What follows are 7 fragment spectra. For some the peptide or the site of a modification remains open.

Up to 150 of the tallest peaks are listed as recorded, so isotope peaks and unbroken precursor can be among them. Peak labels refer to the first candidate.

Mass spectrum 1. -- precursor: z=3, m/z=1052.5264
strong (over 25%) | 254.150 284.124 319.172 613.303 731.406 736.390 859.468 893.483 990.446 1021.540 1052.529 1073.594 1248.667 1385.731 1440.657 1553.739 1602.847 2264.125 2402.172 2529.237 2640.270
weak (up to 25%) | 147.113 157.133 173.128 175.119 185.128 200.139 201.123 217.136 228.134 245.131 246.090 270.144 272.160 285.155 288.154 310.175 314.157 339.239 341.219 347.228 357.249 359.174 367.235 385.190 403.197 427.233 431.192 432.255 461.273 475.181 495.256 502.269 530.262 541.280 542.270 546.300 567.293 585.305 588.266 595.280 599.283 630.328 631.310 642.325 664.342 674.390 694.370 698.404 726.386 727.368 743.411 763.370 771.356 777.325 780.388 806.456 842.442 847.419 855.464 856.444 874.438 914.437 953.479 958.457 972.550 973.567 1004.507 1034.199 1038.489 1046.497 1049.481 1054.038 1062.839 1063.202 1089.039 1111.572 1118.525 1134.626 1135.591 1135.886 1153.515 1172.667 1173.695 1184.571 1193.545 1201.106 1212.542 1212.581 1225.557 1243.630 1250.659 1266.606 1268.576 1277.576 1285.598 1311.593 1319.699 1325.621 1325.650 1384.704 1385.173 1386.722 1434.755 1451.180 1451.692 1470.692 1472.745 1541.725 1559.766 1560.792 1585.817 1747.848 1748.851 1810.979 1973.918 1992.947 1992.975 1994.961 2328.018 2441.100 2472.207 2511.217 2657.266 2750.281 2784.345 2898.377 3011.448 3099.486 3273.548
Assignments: y(1) 147.113; b(3)-H2O 270.144; y(5)-NH3^2 272.160; int(PAD) 284.124; b(3) 288.154; y(3) 347.228; int(PADF) 431.192; y(4) 461.273; int(PADFV) 530.262; int(PADFVT) 631.310; b(6) 664.342; y(6) 674.390; y(7) 731.406; y(8)-NH3 842.442; y(8) 859.468; y(9) 972.550; b(10) 1049.481; p^3 1052.529; y(10) 1073.594; y(11) 1172.667; b(11) 1212.542; b(12) 1325.621; y(13) 1434.755; b(13) 1440.657; b(14) 1553.739; y(15)-NH3 1585.817; y(15) 1602.847
Proposed sequence: SSIYGRPGAC[Carbamidomethyl]YIDIPADFVTLQGNVNSIK, high
Mods: carbamidomethylation on C10
Calculated mass: 3154.5757 Da
Order not fixed by the main ion series: S1-I3, Y4-R6, P7-C10, P15-A16, D17-F18, N24-V25, S27-I28

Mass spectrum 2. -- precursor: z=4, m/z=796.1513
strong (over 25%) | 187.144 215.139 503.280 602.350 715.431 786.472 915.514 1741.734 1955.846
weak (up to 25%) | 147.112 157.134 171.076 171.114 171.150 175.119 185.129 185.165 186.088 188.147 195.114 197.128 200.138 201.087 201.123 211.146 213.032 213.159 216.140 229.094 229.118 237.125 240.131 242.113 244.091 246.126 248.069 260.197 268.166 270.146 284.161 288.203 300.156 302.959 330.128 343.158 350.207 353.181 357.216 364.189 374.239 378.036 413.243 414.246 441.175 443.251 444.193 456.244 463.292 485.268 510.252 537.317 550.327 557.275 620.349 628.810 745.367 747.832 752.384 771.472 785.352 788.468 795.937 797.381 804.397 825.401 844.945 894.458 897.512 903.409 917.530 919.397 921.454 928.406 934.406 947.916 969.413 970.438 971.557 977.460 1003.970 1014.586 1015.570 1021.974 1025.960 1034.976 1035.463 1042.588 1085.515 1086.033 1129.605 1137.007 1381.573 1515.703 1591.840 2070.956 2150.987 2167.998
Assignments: y(1) 147.112; int(AI-CO) 157.134; int(AI) 185.129; int(LV-CO) 185.165; a(2) 187.144; a(2) iso1 188.147; b(2)-H2O 197.128; int(EA) 201.087; int(LS) 201.123; int(LV) 213.159; b(2) 215.139; b(2) iso1 216.140; int(VE) 229.118; int(EN) 244.091; int(SC[Carbamidomethyl]) 248.069; y(2) 260.197; b(3)-H2O 284.161; int(VEA) 300.156; int(VEN) 343.158; y(3)-NH3 357.216; y(3) 374.239; b(4)-H2O 444.193; int(IVEN) 456.244; y(4)-H2O 485.268; y(4) 503.280; b(5)-H2O 557.275; y(5) 602.350; y(6) 715.431; y(7) 786.472; y(15)^2 844.945; y(8) 915.514; y(9) 1014.586; b(20)^2 1034.976; b(19) 1955.846; b(21) 2167.998
Proposed sequence: TLSC[Carbamidomethyl]LSTSTDAASVVHSTDLVVEAIVENLK and a sodium ion in place of a proton (+21.982 Da), position not fixed by the fragments, low

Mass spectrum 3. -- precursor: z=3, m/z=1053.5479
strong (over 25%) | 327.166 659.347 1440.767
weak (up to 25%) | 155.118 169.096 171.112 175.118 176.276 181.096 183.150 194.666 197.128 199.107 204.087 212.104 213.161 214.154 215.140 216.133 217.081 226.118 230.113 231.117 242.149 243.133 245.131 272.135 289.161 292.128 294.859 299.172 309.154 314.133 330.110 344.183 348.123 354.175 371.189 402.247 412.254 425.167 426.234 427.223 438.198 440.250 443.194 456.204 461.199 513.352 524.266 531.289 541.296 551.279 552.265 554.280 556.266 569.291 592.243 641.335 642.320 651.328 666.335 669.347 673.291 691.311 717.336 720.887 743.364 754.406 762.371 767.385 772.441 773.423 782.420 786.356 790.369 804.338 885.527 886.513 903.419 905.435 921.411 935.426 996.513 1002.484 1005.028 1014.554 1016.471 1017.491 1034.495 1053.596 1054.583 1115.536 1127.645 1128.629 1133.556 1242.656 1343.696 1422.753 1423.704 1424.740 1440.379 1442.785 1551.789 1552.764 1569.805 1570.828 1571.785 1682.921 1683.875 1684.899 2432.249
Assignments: int(PT-CO) 171.112; y(1) 175.118; int(PT-H2O) 181.096; int(LT-H2O) 197.128; int(PT) 199.107; int(TQ-H2O) 212.104; int(LV) 213.161; int(QI-CO) 214.154; int(LT) 215.140; int(SE) 217.081; int(TQ) 230.113; int(QI) 242.149; int(EL) 243.133; int(ML) 245.131; y(2)-NH3 272.135; y(2) 289.161; int(PTD) 314.133; int(MSE-H2O) 330.110; int(LTE) 344.183; int(MSE) 348.123; int(QIE) 371.189; y(3) 402.247; y(4) 531.289; y(5)-H2O 641.335; y(5)-NH3 642.320; y(5) 659.347; int(PTDLEL) 669.347; b(6)-H2O 673.291; b(6) 691.311; y(12)^2 720.887; y(6)-H2O 754.406; y(6) 772.441; y(7) 885.527; b(8) 921.411; y(8) 1014.554; b(9)-H2O 1016.471; b(9) 1034.495; b(10)-H2O 1115.536; y(9) 1127.645; b(10) 1133.556; y(10) 1242.656; y(11) 1343.696; y(12)-H2O 1422.753; y(12) 1440.767; y(13)-H2O 1551.789; y(13)-NH3 1552.764; y(13) 1569.805; b(14)-NH3 1571.785; y(14) 1682.921
Proposed sequence: VMSEMLTELVP[Oxidation]TQIEPTDLELLQELNR isolated at M+1, very high
Mods: oxidation on P11
Calculated mass: 3156.5934 Da
Order not fixed by the main ion series: V1-L6, T7-E8, P11-Q13

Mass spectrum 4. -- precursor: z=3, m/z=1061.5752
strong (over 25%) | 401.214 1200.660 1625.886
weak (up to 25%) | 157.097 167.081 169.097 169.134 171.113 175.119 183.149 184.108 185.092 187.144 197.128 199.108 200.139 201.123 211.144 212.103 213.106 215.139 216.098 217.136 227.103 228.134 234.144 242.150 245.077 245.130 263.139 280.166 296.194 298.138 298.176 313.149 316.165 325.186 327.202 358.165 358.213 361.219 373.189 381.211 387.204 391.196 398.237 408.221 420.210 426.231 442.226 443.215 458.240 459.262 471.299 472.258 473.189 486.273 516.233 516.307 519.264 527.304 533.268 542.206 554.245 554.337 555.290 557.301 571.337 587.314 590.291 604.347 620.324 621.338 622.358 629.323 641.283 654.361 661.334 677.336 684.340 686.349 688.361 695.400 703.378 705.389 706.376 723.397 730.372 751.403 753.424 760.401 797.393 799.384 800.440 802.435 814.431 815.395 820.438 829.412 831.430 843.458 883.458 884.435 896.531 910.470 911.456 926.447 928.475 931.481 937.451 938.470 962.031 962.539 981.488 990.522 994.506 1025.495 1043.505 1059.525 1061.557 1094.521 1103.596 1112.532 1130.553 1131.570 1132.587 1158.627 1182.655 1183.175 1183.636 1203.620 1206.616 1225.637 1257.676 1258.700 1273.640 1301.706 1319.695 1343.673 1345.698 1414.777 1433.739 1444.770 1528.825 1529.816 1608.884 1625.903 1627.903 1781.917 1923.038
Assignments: int(TP-CO) 171.113; y(1) 175.119; int(LP-CO) 183.149; int(PN-CO) 184.108; int(LT-CO) 187.144; int(LT-H2O) 197.128; int(TP) 199.108; int(QV-CO) 200.139; int(SI) 201.123; int(LP) 211.144; int(PN) 212.103; int(PN) iso1 213.106; int(LT) 215.139; a(2) 217.136; int(PE) 227.103; int(QV) 228.134; int(IQ) 242.150; int(DE) 245.077; b(2) 245.130; int(SLP-H2O) 280.166; int(SLP) 298.176; int(LPN) 325.186; int(QVV) 327.202; int(PLF) 358.213; b(3) 373.189; y(3) 401.214; int(PNLT) 426.231; int(QVVD) 442.226; int(VVDE) 443.215; int(TPLF) 459.262; int(PLFI) 471.299; b(4) 472.258; int(DEID) 473.189; y(5) 629.323; b(6) 686.349; y(6) 730.372; b(7) 815.395; y(7) 843.458; b(8)-H2O 910.470; b(8)-NH3 911.456; b(8) 928.475; y(8) 990.522; b(9)-H2O 1025.495; b(9) 1043.505; y(9) 1103.596; b(10)-H2O 1112.532; y(10)-H2O 1182.655; y(10)-NH3 1183.636; y(10) 1200.660; y(11) 1301.706; y(12) 1414.777; y(13) 1528.825; y(13) iso1 1529.816; y(14) 1625.886
Proposed sequence: MIQVVDEIDSIP[Oxidation]SLPNLTPLFITIDPER isolated at M+1, high
Mods: oxidation on P12
Calculated mass: 3180.6628 Da
Order not fixed by the main ion series: M1-I2, V5-D6, S10-L14, I24-D25, P26-E27

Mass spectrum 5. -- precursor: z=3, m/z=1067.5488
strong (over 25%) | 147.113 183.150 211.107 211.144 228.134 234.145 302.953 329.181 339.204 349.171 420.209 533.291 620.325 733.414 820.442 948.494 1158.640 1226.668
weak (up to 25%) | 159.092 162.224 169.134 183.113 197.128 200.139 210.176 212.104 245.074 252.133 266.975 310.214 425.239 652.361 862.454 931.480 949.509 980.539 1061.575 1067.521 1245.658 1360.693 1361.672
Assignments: y(1) 147.113; int(PV-CO) 169.134; int(PL-CO) 183.150; int(PV) 197.128; a(2) 200.139; b(2)-NH3 211.107; int(PL) 211.144; b(2) 228.134; y(2) 234.145; int(PVL) 310.214; b(3) 329.181; int(PLQ) 339.204; y(3) 349.171; y(4) 420.209; int(PVLD) 425.239; y(5) 533.291; y(6) 620.325; int(PVLDNL) 652.361; y(7) 733.414; y(8) 820.442; y(9)-NH3 931.480; y(9) 948.494; b(9) 980.539; y(10) 1061.575; y(11) 1158.640; y(12) 1245.658; y(13) 1360.693
Proposed sequence: NLTPVLDNLVQM[Oxidation]IQDEDSPLQSLSLADSK isolated at M+1, high
Mods: oxidation on M12
Calculated mass: 3198.5966 Da
Order not fixed by the main ion series: N1-L2, P4-L9, V10-E16

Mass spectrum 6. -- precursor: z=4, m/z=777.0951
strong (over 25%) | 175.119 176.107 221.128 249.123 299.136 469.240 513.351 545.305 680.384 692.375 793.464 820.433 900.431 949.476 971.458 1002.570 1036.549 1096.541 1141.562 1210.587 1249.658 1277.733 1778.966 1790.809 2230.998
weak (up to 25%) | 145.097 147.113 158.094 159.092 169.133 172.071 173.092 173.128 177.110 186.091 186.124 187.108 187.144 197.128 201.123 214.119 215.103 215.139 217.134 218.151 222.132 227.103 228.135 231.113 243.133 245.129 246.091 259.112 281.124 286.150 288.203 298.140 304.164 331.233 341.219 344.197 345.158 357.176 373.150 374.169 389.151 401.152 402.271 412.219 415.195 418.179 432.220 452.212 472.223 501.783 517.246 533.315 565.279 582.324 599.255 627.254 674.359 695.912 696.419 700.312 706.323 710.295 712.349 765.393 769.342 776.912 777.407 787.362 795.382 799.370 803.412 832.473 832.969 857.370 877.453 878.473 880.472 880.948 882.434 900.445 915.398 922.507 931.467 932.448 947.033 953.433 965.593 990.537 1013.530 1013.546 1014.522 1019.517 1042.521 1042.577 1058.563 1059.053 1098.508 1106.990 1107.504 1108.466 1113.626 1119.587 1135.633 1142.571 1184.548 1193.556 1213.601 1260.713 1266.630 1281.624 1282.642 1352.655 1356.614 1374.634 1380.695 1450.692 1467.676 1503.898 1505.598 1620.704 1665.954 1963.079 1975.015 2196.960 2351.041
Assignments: y(1)-NH3 158.094; y(1) 175.119; a(2) 221.128; a(2) iso1 222.132; b(2)-H2O 231.113; b(2) 249.123; y(2)-H2O 286.150; y(2) 304.164; b(3)-H2O 344.197; int(LDC[Carbamidomethyl]) 389.151; y(3)-NH3 415.195; y(3) 432.220; y(4) 545.305; y(5)-H2O 674.359; y(5) 692.375; y(6)-NH3 803.412; y(6) 820.433; b(7)-H2O 857.370; y(23)^3 915.398; y(7)-H2O 931.467; y(7)-NH3 932.448; y(7) 949.476; y(16)^2 953.433; y(8) 1096.541; y(19)-H2O^2 1106.990; y(20)^2 1184.548; y(9)-NH3 1193.556; y(9) 1210.587; y(10) 1281.624; y(11) 1352.655; b(13)-H2O 1467.676; y(13) 1620.704; y(15) 1790.809; y(19) 2230.998; y(20)-NH3 2351.041
Proposed sequence: FTLDC[Carbamidomethyl]THPVEDGIMDAANFEQFLQER with a sodium ion in place of a proton (+21.982 Da); the site is not settled, high

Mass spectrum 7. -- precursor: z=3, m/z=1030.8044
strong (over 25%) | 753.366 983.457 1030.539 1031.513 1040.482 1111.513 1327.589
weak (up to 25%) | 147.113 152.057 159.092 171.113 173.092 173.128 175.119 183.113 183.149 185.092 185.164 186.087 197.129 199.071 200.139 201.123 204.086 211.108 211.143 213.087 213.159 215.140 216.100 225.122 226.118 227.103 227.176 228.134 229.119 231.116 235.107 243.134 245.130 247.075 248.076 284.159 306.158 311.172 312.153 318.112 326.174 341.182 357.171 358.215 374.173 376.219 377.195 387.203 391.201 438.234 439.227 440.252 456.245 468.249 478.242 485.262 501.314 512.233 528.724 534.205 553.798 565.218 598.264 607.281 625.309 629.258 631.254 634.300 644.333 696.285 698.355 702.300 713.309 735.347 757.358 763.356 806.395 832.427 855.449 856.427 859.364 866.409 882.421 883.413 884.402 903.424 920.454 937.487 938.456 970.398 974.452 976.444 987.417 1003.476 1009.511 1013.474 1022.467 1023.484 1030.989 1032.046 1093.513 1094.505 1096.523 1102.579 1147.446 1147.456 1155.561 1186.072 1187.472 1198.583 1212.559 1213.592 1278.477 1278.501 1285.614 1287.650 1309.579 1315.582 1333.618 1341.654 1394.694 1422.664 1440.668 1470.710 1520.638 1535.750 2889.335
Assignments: int(TA) 173.092; y(1) 175.119; a(2) 200.139; int(VE-CO) 201.123; b(2)-NH3 211.108; int(LE-CO) 215.140; int(LE-H2O) 225.122; int(IL) 227.176; b(2) 228.134; int(VE) 229.119; int(LE) 243.134; y(2) 306.158; b(3) 357.171; y(3) 377.195; b(4)-H2O 438.234; b(4) 456.245; y(4) 478.242; y(9)-NH3^2 512.233; y(11)-NH3^2 598.264; y(5) 625.309; y(6)-H2O 735.347; y(6) 753.366; b(7) 859.364; y(7) 882.421; b(8)-NH3 970.398; y(8) 983.457; b(8) 987.417; y(9)-H2O 1022.467; y(9) 1040.482; y(10)-H2O 1093.513; y(10) 1111.513; b(9) 1147.446; y(11) 1212.559; y(12)-H2O 1309.579; y(12) 1327.589; y(13)-H2O 1422.664; y(13) 1440.668; y(14)-H2O 1535.750
Proposed sequence: QVEVDC[Carbamidomethyl]QQC[Carbamidomethyl]M[Oxidation]LEILDTAGTEQFTAMR isolated at M+1, high
Mods: carbamidomethylation on C6, carbamidomethylation on C9 and oxidation on M10
Calculated mass: 3088.3610 Da
Order not fixed by the main ion series: Q1-V2, D5-Q7, M10-I13

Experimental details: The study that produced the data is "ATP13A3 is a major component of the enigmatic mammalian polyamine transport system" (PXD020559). Sample origin: Cricetulus griseus. The study asks why mutant Chinese hamster ovary cells (CHO-MG) take up less polyamine and resist the polyamine synthesis inhibitor MGBG. Label-free membrane proteomics compared four biological replicates each of wild-type CHO and CHO-MG cells, alongside genome sequencing and knockdown or complementation of ATP13A3. Proteins were subjected to digestion with trypsin. Acquisition instrument: Q Exactive HF. Note that fragments of known charge are reported as if singly charged.